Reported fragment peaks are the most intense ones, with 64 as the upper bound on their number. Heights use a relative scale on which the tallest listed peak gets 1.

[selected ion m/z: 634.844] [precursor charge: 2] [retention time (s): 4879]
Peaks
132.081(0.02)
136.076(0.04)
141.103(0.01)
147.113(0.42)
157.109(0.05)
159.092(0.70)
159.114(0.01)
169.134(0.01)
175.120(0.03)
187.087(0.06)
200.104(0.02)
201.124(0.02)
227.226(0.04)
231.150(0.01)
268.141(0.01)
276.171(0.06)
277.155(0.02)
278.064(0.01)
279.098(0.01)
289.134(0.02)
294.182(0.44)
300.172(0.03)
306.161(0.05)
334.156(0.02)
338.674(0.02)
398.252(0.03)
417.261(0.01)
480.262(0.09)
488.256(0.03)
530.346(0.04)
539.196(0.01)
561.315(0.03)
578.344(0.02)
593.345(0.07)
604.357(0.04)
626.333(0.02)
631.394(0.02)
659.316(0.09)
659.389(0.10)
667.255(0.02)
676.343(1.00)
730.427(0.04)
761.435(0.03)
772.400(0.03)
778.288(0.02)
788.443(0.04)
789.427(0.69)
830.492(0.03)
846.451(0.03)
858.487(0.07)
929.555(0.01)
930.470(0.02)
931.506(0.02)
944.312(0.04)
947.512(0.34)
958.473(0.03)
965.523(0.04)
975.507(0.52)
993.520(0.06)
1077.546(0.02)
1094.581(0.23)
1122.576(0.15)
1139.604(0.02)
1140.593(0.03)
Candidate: RQLYDIWFK
Est. probability: 99%
Runners-up: n/a
Formula: C62H89N15O14; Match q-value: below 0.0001; From protein: Uridylate-specific endoribonuclease (si:dkey-222f8.3, B3DK73); Position in protein: 136-144; Protein's organism: Danio rerio; Neutral mass: 1267.673 Da; Order not shown by the fragments: R1-L3
Peak identities: y1 +K (147.113), y2 +F (294.182), y3 +W (480.262), y4 +I (593.345), b3 +RQL (398.252), b4 +Y (561.315), b5 +D (676.343), b5++ (338.674), b6 +I (789.427), b7 +W (975.507), b7++ (488.256), b8 +F (1122.576), y2-H2O (276.171), y2-NH3 (277.155), b2-NH3 (268.141), b5-NH3 (659.316), b6-NH3 (772.400), b7-NH3 (958.473), a6 (761.435), a7 (947.512), a8 (1094.581), prec-NH3++ (626.333), internal YD (279.098), internal IW (300.172), internal WF-CO (306.161), internal WF (334.156), Y immonium (136.076), W immonium (159.092)

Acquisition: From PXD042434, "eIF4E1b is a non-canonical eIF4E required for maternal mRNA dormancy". Sample origin: Danio rerio. Anti-GFP agarose immunoprecipitation from oocyte or embryo lysates, on-bead tryptic digestion; nanoLC (PepMap C18, 120 min gradient) on Orbitrap Exploris 480 or Orbitrap Eclipse with FAIMS, data-dependent acquisition. Protease for the digest: trypsin. Peptides were fragmented with HCD.